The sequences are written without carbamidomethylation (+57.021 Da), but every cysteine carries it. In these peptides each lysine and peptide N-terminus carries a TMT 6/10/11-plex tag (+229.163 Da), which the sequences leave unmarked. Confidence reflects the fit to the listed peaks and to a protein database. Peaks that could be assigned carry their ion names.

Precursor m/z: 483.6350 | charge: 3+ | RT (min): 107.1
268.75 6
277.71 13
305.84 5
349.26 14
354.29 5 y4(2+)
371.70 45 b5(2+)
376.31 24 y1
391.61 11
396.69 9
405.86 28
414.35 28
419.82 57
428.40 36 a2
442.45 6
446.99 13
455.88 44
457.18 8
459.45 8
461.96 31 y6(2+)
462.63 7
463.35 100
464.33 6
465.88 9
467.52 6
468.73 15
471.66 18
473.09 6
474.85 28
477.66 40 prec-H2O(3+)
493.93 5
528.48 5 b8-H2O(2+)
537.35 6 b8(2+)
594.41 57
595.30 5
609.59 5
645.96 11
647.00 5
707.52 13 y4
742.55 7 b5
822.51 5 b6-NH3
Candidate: LLATNPSFK (medium, 75%)
Observed mass: 1447.883 Da

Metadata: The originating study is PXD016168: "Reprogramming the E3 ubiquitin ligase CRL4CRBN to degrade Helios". The sample originates from Homo sapiens. Proteins were digested with trypsin. MS2 spectra: CID, acquired on Orbitrap Fusion Lumos. Fragment tolerance: 0.5 m/z.